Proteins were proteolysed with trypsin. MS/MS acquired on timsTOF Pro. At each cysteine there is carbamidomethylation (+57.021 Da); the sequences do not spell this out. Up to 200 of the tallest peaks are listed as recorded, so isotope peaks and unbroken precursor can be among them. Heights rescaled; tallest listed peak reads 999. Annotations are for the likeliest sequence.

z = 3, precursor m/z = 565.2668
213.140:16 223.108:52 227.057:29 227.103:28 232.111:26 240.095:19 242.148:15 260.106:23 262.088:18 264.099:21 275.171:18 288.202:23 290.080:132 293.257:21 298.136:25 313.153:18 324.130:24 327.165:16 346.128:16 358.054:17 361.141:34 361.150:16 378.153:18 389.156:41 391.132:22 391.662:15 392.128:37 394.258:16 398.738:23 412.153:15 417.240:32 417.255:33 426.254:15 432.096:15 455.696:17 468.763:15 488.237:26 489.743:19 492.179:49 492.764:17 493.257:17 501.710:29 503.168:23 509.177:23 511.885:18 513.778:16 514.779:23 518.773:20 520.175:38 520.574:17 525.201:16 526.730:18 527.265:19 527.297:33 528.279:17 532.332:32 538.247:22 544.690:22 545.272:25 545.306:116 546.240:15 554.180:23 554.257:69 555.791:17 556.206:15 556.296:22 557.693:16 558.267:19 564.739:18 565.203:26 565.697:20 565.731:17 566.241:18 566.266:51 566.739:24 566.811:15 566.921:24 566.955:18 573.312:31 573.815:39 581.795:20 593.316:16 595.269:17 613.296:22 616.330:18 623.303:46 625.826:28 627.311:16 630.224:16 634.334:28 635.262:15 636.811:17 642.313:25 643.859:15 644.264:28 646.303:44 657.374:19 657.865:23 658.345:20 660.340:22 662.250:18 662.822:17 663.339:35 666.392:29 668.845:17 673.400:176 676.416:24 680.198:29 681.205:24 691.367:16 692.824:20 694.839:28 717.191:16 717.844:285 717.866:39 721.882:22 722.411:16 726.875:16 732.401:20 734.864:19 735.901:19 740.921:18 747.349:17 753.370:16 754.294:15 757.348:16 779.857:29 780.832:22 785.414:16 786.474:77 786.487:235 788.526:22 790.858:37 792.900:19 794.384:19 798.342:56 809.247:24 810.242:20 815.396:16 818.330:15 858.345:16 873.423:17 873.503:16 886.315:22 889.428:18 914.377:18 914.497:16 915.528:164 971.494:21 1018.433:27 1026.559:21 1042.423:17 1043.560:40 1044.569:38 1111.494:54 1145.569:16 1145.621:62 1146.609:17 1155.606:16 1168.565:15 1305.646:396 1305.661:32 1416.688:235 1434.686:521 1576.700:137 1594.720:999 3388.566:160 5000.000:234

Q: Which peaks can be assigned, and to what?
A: y12 at 1594.720; y11 at 1434.686; y10 at 1305.646; y11(2+) at 717.844; y6 at 786.487; y11-H2O at 1416.688; y5 at 673.400; y7 at 915.528; y12-H2O at 1576.700; int. CE at 290.080; y4 at 545.306; y9 at 1145.621; b3 at 389.156; y9(2+) isotope at 573.815; y4-H2O at 527.297; y3 at 417.240; y9(2+) at 573.312; a2 at 232.111; b2 at 260.106; y2 at 288.202; y8-H2O at 1026.559; y4-NH3 at 528.279; y8-H2O(2+) at 513.778; a3 at 361.150

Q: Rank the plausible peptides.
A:
* VCECTEELKQELR (very high)

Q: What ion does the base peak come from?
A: That's y12 at m/z 1594.720, in other words the last 12 residues (CECTEELKQELR), charge 1+.

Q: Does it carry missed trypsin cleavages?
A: 1 in total, after K9.

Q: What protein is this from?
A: Transforming acidic coiled-coil-containing protein C-terminal domain-containing protein (XAT740_LOCUS49582, A0A816C203, Adineta ricciae), residues 284 to 296 (not unique: other genes encoding it, 13).